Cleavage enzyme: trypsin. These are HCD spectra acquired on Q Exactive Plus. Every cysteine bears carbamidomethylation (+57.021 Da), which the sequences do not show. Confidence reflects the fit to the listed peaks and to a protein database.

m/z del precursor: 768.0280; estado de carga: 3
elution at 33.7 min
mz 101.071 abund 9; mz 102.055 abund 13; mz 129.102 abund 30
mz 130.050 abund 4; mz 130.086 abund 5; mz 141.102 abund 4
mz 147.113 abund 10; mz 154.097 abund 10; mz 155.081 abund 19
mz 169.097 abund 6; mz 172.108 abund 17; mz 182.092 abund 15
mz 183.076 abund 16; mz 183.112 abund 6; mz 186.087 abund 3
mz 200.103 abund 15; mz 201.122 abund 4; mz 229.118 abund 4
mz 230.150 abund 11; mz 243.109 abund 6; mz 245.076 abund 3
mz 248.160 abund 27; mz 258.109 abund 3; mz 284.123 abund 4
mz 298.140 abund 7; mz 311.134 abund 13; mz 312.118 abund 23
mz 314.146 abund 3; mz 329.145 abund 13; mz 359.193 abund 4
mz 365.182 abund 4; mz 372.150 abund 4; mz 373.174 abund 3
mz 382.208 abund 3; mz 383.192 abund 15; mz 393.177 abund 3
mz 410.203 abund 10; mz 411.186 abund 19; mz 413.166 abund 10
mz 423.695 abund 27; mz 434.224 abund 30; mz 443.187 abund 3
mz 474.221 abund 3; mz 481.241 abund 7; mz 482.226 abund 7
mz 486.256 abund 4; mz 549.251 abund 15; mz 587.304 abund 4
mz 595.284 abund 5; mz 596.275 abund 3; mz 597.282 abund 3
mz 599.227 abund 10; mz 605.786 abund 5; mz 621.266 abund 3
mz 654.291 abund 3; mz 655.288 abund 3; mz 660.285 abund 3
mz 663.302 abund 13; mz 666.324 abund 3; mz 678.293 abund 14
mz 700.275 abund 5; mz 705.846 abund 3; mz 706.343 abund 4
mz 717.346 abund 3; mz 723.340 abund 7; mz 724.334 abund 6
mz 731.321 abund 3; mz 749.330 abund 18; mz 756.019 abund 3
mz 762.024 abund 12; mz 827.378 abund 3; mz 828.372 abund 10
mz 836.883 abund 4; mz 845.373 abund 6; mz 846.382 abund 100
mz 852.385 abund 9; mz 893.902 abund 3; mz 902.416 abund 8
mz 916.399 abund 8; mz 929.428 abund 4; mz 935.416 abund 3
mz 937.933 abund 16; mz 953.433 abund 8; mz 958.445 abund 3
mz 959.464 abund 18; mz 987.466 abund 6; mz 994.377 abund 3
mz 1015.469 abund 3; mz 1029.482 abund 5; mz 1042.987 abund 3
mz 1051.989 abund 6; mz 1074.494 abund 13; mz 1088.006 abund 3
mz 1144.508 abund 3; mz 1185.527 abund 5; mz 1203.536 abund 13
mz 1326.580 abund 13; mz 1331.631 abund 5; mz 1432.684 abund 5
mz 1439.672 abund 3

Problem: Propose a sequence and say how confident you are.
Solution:
1. QAEVANQETKEDLPAEN(+0.98)GETK | firm

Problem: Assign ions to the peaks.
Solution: {"147.113": "y(1)", "248.160": "y(2)", "434.224": "y(4)", "549.251": "y(5)", "678.293": "y(6)", "749.330": "y(7)", "846.382": "y(8)", "423.695": "y(8)++", "959.464": "y(9)", "1074.494": "y(10)", "1203.536": "y(11)", "1331.631": "y(12)", "666.324": "y(12)++", "1432.684": "y(13)", "902.416": "y(16)++", "937.933": "y(17)++", "987.466": "y(18)++", "1051.989": "y(19)++", "200.103": "b(2)", "329.145": "b(3)", "129.102": "y(1)-H2O", "130.086": "y(1)-NH3", "230.150": "y(2)-H2O", "359.193": "y(3)-H2O", "660.285": "y(6)-H2O", "731.321": "y(7)-H2O", "828.372": "y(8)-H2O", "1185.527": "y(11)-H2O", "836.883": "y(15)-NH3++", "893.902": "y(16)-NH3++", "929.428": "y(17)-NH3++", "1042.987": "y(19)-H2O++", "182.092": "b(2)-H2O", "183.076": "b(2)-NH3", "311.134": "b(3)-H2O", "312.118": "b(3)-NH3", "410.203": "b(4)-H2O", "411.186": "b(4)-NH3", "481.241": "b(5)-H2O", "482.226": "b(5)-NH3", "595.284": "b(6)-H2O", "723.340": "b(7)-H2O", "852.385": "b(8)-H2O", "953.433": "b(9)-H2O", "605.786": "b(11)-H2O++", "1326.580": "b(12)-NH3", "663.302": "b(12)-H2O++", "1439.672": "b(13)-NH3", "101.071": "a(1)", "172.108": "a(2)", "762.024": "precursor-H2O+++", "141.102": "int. PA-CO", "169.097": "int. PA", "186.087": "int. AN", "201.122": "int. EV-CO", "229.118": "int. EV", "243.109": "int. NQ", "245.076": "int. ED", "258.109": "int. QE", "298.140": "int. PAE", "314.146": "int. ANQ", "372.150": "int. NQE", "373.174": "int. KED", "413.166": "int. PAEN(+0.98)", "443.187": "int. ANQE", "474.221": "int. TKED", "486.256": "int. KEDL", "599.227": "int. PAEN(+0.98)GE", "102.055": "imm E"}

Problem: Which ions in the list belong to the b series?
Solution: b2 and b3.

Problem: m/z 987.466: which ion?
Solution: m/z: 987.466 | Ion: y(18)++ | Description: the last 18 residues (VANQETKEDLPAENGETK), charge 2+

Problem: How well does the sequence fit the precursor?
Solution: The expected m/z is 768.0276, making the error +0.6 ppm.

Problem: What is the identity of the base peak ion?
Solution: The annotation at m/z 846.382 is y(8), which stands for the last 8 residues (PAENGETK), charge 1+.